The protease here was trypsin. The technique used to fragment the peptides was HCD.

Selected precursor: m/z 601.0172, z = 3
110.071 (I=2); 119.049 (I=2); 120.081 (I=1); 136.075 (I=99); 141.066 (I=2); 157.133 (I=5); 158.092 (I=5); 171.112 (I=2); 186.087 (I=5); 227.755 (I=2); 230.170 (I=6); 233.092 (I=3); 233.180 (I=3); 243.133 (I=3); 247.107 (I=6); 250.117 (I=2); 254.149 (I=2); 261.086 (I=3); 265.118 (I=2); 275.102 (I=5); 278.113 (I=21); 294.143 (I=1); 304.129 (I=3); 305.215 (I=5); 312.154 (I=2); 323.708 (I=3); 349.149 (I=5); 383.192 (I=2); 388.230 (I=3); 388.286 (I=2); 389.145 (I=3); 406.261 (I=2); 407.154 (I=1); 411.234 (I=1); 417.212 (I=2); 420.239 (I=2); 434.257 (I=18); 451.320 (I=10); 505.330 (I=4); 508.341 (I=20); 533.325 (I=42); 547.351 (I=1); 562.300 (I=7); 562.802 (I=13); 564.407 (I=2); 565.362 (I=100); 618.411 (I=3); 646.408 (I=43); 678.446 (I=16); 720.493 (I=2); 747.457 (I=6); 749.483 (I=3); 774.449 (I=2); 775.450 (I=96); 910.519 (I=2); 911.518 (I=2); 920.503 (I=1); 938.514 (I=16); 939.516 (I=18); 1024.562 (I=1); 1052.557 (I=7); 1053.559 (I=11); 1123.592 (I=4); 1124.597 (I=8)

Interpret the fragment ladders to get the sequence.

For the precursor at m/z 601.0172 in charge state 3+, the neutral mass is 1800.030 Da.

The y ladder begins at 19.018 (water plus a proton) and is read from the C-terminus:
y1 451.320: +432.302 = K(+304.21)
y2 508.341: +57.021 = G
y3 565.362: +57.021 = G
y4 678.446: +113.084 = L/I
y5 749.483: +71.037 = A
MH+ minus the last y ion: 1051.55 = an unassigned stretch

With a proton (1.007) as the starting point, the b ladder from the N-terminus reads:
b1 434.257: +433.250 = E with the terminal +304.21
b2 533.325: +99.068 = V
b3 646.408: +113.083 = L/I
b4 775.450: +129.042 = E
b5 938.514: +163.064 = Y
b6 1052.557: +114.043 = N
b7 1123.592: +71.035 = A

[+304.2071]-EVLEYNAIGGK[+304.2071], calculated mass 1800.028 Da, is the peptide that was matched. The masses do not tell L from I, so that choice is not read from the ladders.

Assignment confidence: 99%
Assigned peaks:
| m/z | ion |
|---|---|
| 565.362 | y3+ |
| 136.075 | Y immonium |
| 775.450 | b4+ |
| 646.408 | b3+ |
| 533.325 | b2+ |
| 278.113 | int(YN) |
| 508.341 | y2+ |
| 434.257 | b1+ |
| 939.516 | b5+ M+1 |
| 678.446 | y4+ |
| 938.514 | b5+ |
| 451.320 | y1+ |
| 1052.557 | b6+ |
| 747.457 | a4+ |
| 158.092 | int(NA-CO) |
| 305.215 | cleaved tag |
| 186.087 | int(NA) |
| 349.149 | int(YNA) |
| 1123.592 | b7+ |
| 505.330 | a2+ |
| 243.133 | int(LE) |
| 749.483 | y5+ |
| 389.145 | int(EYN-H2O) |
| 618.411 | a3+ |
| 911.518 | a5+ M+1 |
| 910.519 | a5+ |
| 250.117 | int(YN-CO) |
| 406.261 | a1+ |
| 171.112 | int(IG) |
| 547.351 | y3-H2O+ |
| 1024.562 | a6+ |
| 407.154 | int(EYN) |
| 920.503 | b5-H2O+ |